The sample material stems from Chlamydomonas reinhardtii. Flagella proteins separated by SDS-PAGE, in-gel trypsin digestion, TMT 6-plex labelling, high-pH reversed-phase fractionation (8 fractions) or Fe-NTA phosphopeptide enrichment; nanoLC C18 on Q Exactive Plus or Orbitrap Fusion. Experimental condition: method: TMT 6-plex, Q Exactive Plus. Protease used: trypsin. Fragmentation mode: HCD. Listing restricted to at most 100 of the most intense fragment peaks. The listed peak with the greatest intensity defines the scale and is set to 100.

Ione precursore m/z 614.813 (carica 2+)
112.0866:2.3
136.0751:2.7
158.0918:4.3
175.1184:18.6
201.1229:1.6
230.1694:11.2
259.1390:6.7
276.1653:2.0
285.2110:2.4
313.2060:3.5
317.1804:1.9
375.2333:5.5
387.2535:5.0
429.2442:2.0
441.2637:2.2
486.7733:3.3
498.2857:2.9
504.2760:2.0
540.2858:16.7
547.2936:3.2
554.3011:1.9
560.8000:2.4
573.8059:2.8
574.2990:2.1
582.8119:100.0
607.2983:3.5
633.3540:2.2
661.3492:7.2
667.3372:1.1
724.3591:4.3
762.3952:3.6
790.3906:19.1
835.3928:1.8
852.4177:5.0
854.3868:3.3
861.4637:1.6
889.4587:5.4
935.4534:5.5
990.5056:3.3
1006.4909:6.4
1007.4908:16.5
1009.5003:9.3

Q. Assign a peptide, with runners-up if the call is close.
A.
  [TMT6plex]-M[Oxidation]QGYEVTR 99%

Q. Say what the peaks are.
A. 582.8119: p-CH4SO++ | 790.3906: b_5-CH4SO | 175.1184: y_1 | 230.1694: tag ion | 661.3492: b_4-CH4SO | 259.1390: y_2-NH3 | 935.4534: b_6-H2O | 375.2333: y_3 | 889.4587: b_6-CH4SO | 852.4177: y_7 | 724.3591: y_6 | 158.0918: y_1-NH3 | 854.3868: b_5 | 990.5056: b_7-CH4SO | 498.2857: b_3-CH4SO | 136.0751: Imm-Y | 112.0866: Imm-R-NH3 | 441.2637: b_2-CH4SO | 276.1653: y_2 | 504.2760: y_4 | 835.3928: y_7-NH3 | 667.3372: y_5

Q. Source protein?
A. Uncharacterized protein (CHLRE_03g200700v5, A0A2K3DZF0), residues 15 to 22.

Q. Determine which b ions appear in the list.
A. b5.